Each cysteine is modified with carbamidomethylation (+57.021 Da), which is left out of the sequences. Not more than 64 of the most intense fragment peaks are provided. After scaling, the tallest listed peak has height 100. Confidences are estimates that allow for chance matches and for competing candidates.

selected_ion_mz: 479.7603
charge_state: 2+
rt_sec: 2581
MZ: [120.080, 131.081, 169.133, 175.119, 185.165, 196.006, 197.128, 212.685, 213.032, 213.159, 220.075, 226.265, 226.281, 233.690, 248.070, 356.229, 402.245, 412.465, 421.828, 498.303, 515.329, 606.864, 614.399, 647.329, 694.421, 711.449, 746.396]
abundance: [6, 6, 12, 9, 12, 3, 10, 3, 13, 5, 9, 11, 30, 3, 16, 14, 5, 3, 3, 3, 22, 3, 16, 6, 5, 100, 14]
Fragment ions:
mz,ion
175.119,y1
402.245,y3
515.329,y4
614.399,y5
711.449,y6
356.229,y6 2+
248.070,b2
498.303,y4-NH3
694.421,y6-NH3
220.075,a2
169.133,internal-PV-CO
185.165,internal-VL-CO
197.128,internal-PV
213.159,internal-VL
Possible identities:
1. SCPVLLNR [0.99]
Mods: only the fixed ones; Chemical formula: C40H71N13O12S; Theoretical neutral mass: 957.5066 Da; Error: -0.6 ppm; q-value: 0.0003; Residues the ladder does not order: S1-C2, L6-N7

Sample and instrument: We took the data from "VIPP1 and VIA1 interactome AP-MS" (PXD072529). Species in the dataset: Synechocystis sp. PCC 6803 and Chlamydomonas reinhardtii. Digestion enzyme: trypsin. Peptide fragmentation: HCD.